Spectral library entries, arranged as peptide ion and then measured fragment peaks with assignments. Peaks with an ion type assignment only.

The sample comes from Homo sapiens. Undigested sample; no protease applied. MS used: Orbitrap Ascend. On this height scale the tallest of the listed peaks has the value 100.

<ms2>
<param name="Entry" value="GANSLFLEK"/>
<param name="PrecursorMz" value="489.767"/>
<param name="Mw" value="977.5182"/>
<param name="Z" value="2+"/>
<x>120.081 536.309 850.468 736.426 649.392 129.102 130.087 389.241 276.156 258.146</x>
<ab>100 84 77 43 39 38 26 25 23 22</ab>
<annotation>"imm(F)" "y4" "y7" "y6" "y5" "y1-H2O" "y1-NH3" "y3" "y2" "y2-H2O"</annotation>
</ms2>
Confidence: very high, 99%

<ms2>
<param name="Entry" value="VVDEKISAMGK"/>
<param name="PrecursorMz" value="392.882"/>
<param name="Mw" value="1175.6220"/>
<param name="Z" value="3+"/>
<x>129.102 606.329 978.498 493.244 171.149 734.426 204.134 1077.565 845.456 863.471 335.176 406.213 217.082 130.086 186.124 147.113 187.109 486.258 480.747 215.104 199.145 245.078 373.173 588.320</x>
<ab>100 83 81 67 58 54 44 43 43 37 23 17 17 14 12 9 8 7 7 6 6 6 5 5</ab>
<annotation>"y1-H2O" "y6" "y9" "y5" "a2" "y7" "y2" "y10" "y8-H2O" "y8" "y3" "y4" "internal DE-CO" "y1-NH3" "y2-H2O" "y1" "y2-NH3" "internal DEKI" "y9-H2O++" "internal VD" "b2" "internal DE" "internal DEK" "y6-H2O"</annotation>
</ms2>
Confidence: very high, 99%